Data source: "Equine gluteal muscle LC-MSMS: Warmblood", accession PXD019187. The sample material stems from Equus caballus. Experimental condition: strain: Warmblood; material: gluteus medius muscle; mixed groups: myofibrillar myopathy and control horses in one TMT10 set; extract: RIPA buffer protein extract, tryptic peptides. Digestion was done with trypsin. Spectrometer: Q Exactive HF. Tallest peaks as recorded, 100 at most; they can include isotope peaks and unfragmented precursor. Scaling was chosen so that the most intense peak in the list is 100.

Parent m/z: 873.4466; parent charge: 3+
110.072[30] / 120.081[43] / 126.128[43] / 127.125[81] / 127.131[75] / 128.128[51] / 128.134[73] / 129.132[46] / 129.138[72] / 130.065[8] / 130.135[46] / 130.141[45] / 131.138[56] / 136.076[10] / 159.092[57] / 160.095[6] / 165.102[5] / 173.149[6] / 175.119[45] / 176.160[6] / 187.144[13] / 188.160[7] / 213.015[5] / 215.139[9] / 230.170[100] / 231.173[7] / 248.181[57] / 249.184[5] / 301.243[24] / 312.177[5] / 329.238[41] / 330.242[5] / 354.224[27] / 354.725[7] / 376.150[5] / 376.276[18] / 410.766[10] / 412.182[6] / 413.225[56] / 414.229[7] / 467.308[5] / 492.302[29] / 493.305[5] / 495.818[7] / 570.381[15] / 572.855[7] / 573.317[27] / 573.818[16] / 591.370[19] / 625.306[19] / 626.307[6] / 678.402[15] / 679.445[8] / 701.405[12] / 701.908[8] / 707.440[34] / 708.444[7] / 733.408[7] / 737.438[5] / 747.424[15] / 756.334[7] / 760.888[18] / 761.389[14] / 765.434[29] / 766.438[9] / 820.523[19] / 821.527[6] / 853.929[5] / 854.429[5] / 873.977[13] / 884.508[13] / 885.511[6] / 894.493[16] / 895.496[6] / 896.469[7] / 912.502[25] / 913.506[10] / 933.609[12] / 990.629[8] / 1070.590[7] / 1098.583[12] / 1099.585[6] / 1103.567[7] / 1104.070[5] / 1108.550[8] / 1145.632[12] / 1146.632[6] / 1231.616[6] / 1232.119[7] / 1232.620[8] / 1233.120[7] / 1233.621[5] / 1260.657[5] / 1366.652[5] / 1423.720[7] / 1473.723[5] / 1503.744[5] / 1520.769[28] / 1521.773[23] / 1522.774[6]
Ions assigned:
175.119  y1
312.177  y2
413.225  y3
625.306  y5
1145.632  y7
573.317  y7(2+)
1260.657  y8
1423.720  y9
1520.769  y10
760.888  y10(2+)
853.929  y11(2+)
329.238  b1
492.302  b2
591.370  b3
678.402  b4
765.434  b5
912.502  b6
1098.583  b7
1473.723  b10
1103.567  b14(2+)
1503.744  y10-NH3
747.424  b5-H2O
894.493  b6-H2O
301.243  a1
737.438  a5
884.508  a6
1070.590  a7
376.150  int. PYD
733.408  int. DYK(tmt)P
896.469  int. PYDYK(tmt)
110.072  immonium H
120.081  immonium F
136.076  immonium Y
159.092  immonium W
230.170  intact tag
126.128  reporter ion
127.125  reporter ion
127.131  reporter ion
128.128  reporter ion
128.134  reporter ion
129.132  reporter ion
129.138  reporter ion
130.135  reporter ion
130.141  reporter ion
131.138  reporter ion
160.095  immonium W M+1
231.173  intact tag M+1
330.242  b1 M+1
414.229  y3 M+1
493.305  b2 M+1
573.818  y7(2+) M+1
626.307  y5 M+1
761.389  y10(2+) M+1
766.438  b5 M+1
854.429  y11(2+) M+1
885.511  a6 M+1
895.496  b6-H2O M+1
913.506  b6 M+1
1099.585  b7 M+1
1104.070  b14(2+) M+1
1146.632  y7 M+1
1521.773  y10 M+1
1522.774  y10 M+2
Leading candidate: (tmt)-VYVSSFWPYDYK(tmt)PDTHR
Probability: 99%
Chemical formula: C119[13C]8H178N26[15N]2O32 | Calculated monoisotopic mass: 2617.3371 Da | Error: -7.3 ppm | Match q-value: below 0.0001 | Protein match: Sarcalumenin (SRL, F6WRB4) | Location: 647-663 | Organism: Equus caballus